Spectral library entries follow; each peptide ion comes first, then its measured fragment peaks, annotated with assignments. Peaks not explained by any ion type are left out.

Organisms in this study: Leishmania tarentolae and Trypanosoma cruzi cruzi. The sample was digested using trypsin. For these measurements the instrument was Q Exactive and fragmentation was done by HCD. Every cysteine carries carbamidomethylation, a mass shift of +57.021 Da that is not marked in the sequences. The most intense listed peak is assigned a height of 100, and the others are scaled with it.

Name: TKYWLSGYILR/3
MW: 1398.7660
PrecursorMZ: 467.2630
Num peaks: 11
136.076 100 imm. Y
159.092 19 imm. W
175.119 30 y1
230.150 15 b2
288.204 32 y2
350.150 10 internal-YW
401.287 49 y3
564.350 9 y4
579.297 13 b4
621.374 45 y5
708.406 58 y6
Match confidence: 99%

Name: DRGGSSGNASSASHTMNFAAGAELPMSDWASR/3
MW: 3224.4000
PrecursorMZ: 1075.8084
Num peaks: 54
262.151 5 y2
272.135 4 b2
333.188 4 y3
519.268 41 y4
627.268 8 b14-H2O²⁺
634.297 5 y5
636.271 9 b14²⁺
677.792 10 b15-H2O²⁺
686.796 27 b15²⁺
721.329 8 y6
731.304 5 b8
743.308 8 b16-H2O²⁺
752.316 11 b16²⁺
800.335 5 b17-H2O²⁺
802.344 8 b9
809.337 28 b17²⁺
874.367 5 b18-NH3²⁺
882.874 24 b18²⁺
883.374 34 b18²⁺+i
889.377 7 b10
909.883 12 b19-NH3²⁺
918.391 27 b19²⁺
918.892 33 b19²⁺+i
945.399 5 b20-NH3²⁺
949.420 100 y8
953.909 16 b20²⁺
954.411 27 b20²⁺+i
976.408 6 b11
982.423 7 b21²⁺
982.919 15 b21²⁺+i
1017.941 9 b22²⁺
1018.440 14 b22²⁺+i
1047.448 16 b12
1062.505 29 y9
1070.141 21 prec-NH3³⁺
1082.459 19 b23²⁺
1116.477 7 b13-H2O
1134.476 23 b13
1138.998 9 b24²⁺
1139.503 19 b24²⁺+i
1191.547 27 y10
1262.589 17 y11
1271.538 11 b14
1319.608 58 y12
1354.578 5 b15-H2O
1390.645 47 y13
1461.680 34 y14
1462.683 37 y14+i
1608.753 15 y15
1722.790 17 y16
1853.836 9 y17
1854.830 13 y17+i
1954.894 5 y18
1955.885 11 y18+i
Match confidence: 99%

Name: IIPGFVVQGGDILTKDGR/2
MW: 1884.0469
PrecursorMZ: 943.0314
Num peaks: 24
155.081 34 internal-PG
175.118 15 y1
199.181 57 a2
227.175 25 b2
232.141 79 y2
302.150 84 internal-PGF
347.167 24 y3
401.219 100 internal-PGFV
475.266 13 y4
500.286 35 internal-PGFVV
576.311 22 y5
628.347 18 internal-PGFVVQ
689.398 9 y6
802.478 28 y7
829.951 35 y16²⁺
974.524 13 y9
1031.546 73 y10
1141.606 10 y11-H2O
1142.574 17 y11-NH3
1159.610 67 y11
1258.681 73 y12
1357.740 24 y13
1561.834 8 y15
1658.886 32 y16
Match confidence: 99%

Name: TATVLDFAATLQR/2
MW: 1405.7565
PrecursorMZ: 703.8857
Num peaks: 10
120.081 100 imm. F
145.097 37 a2
173.092 75 b2
175.119 57 y1
256.129 64 b3-H2O
274.139 37 b3
355.198 39 b4-H2O
806.449 33 y7
921.476 92 y8
1034.556 72 y9
Match confidence: 99%

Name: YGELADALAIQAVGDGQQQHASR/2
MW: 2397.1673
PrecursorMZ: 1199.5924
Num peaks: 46
175.119 12 y1
221.092 8 b2
262.151 20 y2
300.155 21 internal-GEL
333.188 23 y3
350.134 30 b3
371.192 24 internal-GELA
435.223 6 a4
463.218 16 b4
470.247 28 y4
506.262 9 a5
534.256 22 b5
598.304 13 y5
631.271 15 b6-H2O
649.282 22 b6
692.324 7 a7
702.309 14 b7-H2O
720.320 33 b7
726.365 10 y6
805.407 9 a8
815.395 9 b8-H2O
833.404 33 b8
875.450 6 y17²⁺
876.446 6 a9
886.429 11 b9-H2O
904.441 45 b9
911.444 84 y8
1017.525 15 b10
1026.470 14 y9
1066.471 6 y10-NH3
1083.493 100 y10
1145.588 8 b11
1182.561 52 y11
1191.079 9 prec-NH3²⁺
1216.623 8 b12
1253.598 75 y12
1363.649 9 y13-H2O
1364.635 27 y13-NH3
1381.657 93 y13
1494.740 73 y14
1548.760 8 y15-NH3
1565.778 88 y15
1678.863 29 y16
1749.897 17 y17
1864.930 16 y18
1935.974 9 y19
Match confidence: 99%

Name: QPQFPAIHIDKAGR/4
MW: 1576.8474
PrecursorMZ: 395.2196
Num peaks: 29
110.072 40 imm. H
120.081 100 imm. F
141.102 10 internal-PA-CO
158.092 3 y1-NH3
169.097 20 internal-PA
175.119 17 y1
208.108 26 b2-H2O
209.092 19 b2-NH3
223.155 12 internal-IH-CO
226.118 4 b2
232.141 9 y2
251.150 15 internal-IH
282.181 4 internal-PAI
303.177 12 y3
322.187 7 internal-AIH
336.167 27 b3-H2O
337.148 20 b3-NH3
354.178 3 b3
366.180 3 internal-HID
398.725 4 y7²⁺
419.240 7 internal-PAIH
431.271 18 y4
483.234 15 b4-H2O
490.784 6 y9²⁺
539.314 3 y10²⁺
546.300 25 y5
659.382 22 y6
764.412 3 b7-H2O
796.441 9 y7
Match confidence: 99%